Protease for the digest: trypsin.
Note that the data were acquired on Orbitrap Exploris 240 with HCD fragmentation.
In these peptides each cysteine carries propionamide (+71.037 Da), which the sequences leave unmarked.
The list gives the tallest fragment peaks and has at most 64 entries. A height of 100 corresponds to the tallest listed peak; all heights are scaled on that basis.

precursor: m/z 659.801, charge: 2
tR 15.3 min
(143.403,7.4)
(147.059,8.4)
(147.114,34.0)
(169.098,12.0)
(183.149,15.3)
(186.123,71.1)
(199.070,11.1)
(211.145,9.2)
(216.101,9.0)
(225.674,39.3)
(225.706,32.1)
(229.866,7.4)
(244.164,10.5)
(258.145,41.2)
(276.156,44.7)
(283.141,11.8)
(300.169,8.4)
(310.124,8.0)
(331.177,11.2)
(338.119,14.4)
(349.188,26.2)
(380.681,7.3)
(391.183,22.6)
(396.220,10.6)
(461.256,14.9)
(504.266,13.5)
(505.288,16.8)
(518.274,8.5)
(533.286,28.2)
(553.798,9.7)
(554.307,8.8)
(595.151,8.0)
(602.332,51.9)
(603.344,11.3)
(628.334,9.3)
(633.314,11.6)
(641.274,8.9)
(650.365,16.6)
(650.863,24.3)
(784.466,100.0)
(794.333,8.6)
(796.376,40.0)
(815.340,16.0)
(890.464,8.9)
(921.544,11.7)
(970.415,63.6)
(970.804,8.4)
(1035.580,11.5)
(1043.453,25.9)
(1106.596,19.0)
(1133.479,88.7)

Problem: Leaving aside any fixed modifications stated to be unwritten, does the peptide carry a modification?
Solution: No, there is none to report.

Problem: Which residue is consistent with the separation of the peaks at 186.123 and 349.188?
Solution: It works out to 163.065, which fits tyrosine (Y) (residue mass 163.063).

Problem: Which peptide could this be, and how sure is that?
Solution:
#1 GKYCYELDEK (confident)

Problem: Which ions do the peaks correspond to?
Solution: y1 +K (147.11) | y2 +E (276.16) | y3 +D (391.18) | y4 +L (504.27) | y5 +E (633.31) | y6 +Y (796.38) | y7 +C (970.42) | y8 +Y (1133.48) | b2 +GK (186.12) | b3 +Y (349.19) | b6 +CYE (815.34) | b8 +LD (1043.45) | y2-H2O (258.15) | b2-NH3 (169.10) | b3-H2O (331.18) | internal YC-CO (310.12) | internal YC (338.12)

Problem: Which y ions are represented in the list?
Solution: y1, y2, y3, y4, y5, y6, y7 and y8.